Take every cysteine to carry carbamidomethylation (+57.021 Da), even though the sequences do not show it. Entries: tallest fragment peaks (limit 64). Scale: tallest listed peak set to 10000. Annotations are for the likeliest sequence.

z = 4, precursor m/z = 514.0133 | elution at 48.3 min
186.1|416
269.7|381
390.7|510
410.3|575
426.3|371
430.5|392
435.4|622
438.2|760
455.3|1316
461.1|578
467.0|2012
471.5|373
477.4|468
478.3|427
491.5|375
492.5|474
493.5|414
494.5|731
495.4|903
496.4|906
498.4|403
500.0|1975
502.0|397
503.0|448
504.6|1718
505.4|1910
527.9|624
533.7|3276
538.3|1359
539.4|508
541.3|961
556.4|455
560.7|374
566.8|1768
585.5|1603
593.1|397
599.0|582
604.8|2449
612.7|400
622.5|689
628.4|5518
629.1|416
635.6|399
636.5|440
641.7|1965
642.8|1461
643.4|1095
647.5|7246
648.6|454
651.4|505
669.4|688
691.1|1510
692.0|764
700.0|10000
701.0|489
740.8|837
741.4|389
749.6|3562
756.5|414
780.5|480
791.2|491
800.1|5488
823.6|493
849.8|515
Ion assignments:
m/z 426.3: y4
m/z 541.3: y5
m/z 669.4: y6
m/z 756.5: y7
m/z 585.5: y11^2
m/z 700.0: y13^2
m/z 467.0: y13^3
m/z 749.6: y14^2
m/z 500.0: y14^3
m/z 800.1: y15^2
m/z 533.7: y15^3
m/z 566.8: y16^3
m/z 604.8: y17^3
m/z 628.4: y18^3
m/z 647.5: y19^3
m/z 455.3: b5
m/z 556.4: b6
m/z 538.3: b6-18
Peptide: LGANVTVNDGKDLSQDAHAK
Reliability: 0.99
Modified residues: none | Elemental formula: C85H141N27O32 | Calculated monoisotopic mass: 2052.0236 Da | Share of listed intensity explained: 62% | Protein: UDP-N-acetylmuramoylalanine--D-glutamate ligase (murD, A6QG83) | Residues: 31-50 | Residues the ladder does not order: N8-D9, G10-L13, A17-K20

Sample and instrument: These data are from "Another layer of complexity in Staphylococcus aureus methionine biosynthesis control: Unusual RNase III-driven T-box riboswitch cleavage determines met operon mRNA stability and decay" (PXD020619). Sample species: Staphylococcus aureus subsp. aureus str. Newman. The protease here was trypsin. Fragment ions were generated by CID. Expect fragment mass errors of up to 0.5 m/z.